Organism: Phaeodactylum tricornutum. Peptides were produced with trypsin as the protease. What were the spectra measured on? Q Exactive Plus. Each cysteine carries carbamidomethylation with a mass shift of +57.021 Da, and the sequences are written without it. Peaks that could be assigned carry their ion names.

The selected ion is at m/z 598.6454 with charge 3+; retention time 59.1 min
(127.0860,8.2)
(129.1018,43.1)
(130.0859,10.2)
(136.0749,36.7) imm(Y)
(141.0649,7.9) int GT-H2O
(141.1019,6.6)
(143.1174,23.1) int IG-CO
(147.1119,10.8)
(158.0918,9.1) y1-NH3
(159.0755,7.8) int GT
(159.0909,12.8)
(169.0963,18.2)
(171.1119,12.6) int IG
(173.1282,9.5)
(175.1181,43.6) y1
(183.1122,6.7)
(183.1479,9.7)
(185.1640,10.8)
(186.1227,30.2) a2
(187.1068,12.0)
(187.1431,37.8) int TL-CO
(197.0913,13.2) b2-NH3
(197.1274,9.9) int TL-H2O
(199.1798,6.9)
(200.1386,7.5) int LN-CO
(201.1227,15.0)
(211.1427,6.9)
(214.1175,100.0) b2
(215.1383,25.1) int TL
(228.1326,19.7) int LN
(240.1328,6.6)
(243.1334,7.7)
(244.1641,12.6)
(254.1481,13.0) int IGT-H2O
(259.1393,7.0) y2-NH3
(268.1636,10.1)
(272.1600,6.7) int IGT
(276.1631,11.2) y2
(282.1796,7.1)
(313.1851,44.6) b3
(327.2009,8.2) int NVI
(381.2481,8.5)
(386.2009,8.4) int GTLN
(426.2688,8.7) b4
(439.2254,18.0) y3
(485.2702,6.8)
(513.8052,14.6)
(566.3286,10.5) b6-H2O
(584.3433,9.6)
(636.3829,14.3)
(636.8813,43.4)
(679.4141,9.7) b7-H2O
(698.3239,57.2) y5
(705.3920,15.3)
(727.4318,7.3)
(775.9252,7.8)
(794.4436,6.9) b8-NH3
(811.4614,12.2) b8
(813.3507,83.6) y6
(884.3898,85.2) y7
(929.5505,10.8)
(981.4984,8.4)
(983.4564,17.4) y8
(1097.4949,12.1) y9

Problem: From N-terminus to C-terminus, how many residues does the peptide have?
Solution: Number of residues: 16.

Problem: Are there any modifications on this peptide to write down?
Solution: No.

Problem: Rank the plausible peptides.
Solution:
* VNVIGTLNVADVCYTR, probability 99%

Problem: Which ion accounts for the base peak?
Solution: The ion b2 accounts for m/z 214.1175: the first 2 residues (VN), charge 1+.

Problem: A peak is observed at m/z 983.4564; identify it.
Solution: The peak at m/z 983.4564 is y8: the last 8 residues (VADVCYTR), charge 1+.

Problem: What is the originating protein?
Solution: RmlD-like substrate binding domain-containing protein (PHATRDRAFT_23281, B7GAV2), residues 79 to 94.